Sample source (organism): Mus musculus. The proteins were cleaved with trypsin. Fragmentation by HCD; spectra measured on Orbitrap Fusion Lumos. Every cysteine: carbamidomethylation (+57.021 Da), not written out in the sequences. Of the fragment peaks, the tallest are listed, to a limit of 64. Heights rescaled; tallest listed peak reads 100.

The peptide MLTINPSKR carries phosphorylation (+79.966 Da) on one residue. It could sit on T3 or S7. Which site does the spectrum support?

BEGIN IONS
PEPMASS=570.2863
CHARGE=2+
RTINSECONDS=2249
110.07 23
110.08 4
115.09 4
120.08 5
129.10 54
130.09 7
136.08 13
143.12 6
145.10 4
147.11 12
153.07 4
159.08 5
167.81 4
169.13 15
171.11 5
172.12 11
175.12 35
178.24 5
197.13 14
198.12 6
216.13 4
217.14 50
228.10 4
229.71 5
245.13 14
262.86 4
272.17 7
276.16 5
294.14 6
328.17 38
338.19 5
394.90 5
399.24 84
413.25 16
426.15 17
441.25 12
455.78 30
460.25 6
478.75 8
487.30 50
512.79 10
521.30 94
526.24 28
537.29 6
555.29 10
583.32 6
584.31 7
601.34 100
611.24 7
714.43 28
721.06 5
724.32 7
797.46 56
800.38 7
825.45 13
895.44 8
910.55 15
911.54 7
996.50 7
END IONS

The residue carrying it is T3: MLT[Phospho]INPSKR. For y4 at 487.30, y5 at 601.34 and y6 at 714.43, T3 gives a match and placement on S7 gives none.

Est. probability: 99%
Peaks accounted for: y1 (175.12) | int. SK-18 (198.12) | int. SK (216.13) | a2 (217.14) | b2 (245.13) | b3-98 (328.17) | y7-98(2+) (399.24) | b3 (426.15) | b4-98 (441.25) | y8-98(2+) (455.78) | y4 (487.30) | precursor-98(2+) (521.30) | b5-98 (555.29) | y5-17 (584.31) | y5 (601.34) | y6 (714.43) | y7-98 (797.46) | y7 (895.44) | y8-98 (910.55)